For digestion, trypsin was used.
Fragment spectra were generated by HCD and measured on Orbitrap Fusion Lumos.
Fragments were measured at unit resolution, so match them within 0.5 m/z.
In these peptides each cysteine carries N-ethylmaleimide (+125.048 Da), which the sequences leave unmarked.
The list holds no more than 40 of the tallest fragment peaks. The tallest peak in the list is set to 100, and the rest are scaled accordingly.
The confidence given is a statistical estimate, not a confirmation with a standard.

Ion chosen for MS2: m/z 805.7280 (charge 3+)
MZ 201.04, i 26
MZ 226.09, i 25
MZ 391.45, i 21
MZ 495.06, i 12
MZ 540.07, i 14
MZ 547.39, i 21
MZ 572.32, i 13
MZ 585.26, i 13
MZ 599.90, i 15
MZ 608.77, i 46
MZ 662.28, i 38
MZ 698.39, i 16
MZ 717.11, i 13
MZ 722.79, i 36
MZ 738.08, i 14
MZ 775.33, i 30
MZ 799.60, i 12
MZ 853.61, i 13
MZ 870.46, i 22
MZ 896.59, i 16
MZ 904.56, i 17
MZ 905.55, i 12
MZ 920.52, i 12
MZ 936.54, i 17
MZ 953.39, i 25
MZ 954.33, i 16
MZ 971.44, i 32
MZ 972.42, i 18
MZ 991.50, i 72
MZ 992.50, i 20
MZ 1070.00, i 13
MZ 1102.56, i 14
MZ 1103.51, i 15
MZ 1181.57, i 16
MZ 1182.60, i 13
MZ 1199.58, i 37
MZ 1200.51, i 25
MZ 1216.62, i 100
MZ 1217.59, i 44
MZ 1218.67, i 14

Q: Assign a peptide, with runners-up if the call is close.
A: DKGGINLTATCPQSELDAETVK (99%)

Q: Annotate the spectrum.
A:
* 547.39 = y5+
* 662.28 = y6+
* 775.33 = y7+
* 904.56 = y8+
* 991.50 = y9+
* 1216.62 = y11+
* 608.77 = y11++
* 722.79 = y12++
* 585.26 = b6+
* 698.39 = b7+
* 870.46 = b9+
* 971.44 = b10+
* 1199.58 = b11+
* 1102.56 = y10-NH3+
* 226.09 = b2-H2O+
* 1181.57 = b11-H2O+
* 905.55 = y8+ M+1
* 972.42 = b10+ M+1
* 992.50 = y9+ M+1
* 1182.60 = b11-H2O+ M+1
* 1200.51 = b11+ M+1
* 1217.59 = y11+ M+1

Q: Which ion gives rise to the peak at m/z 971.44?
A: m/z 971.44 = b10+; the first 10 residues (DKGGINLTAT), charge 1+.

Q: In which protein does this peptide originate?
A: Developmentally-regulated GTP-binding protein 1 (DRG1, Q9Y295, Homo sapiens), residues 185 to 206 (not unique: other genes encoding it, 1).

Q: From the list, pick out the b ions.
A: b6, b7, b9, b10 and b11.

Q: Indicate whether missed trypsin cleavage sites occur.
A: The chain stayed uncut after K2, which makes 1.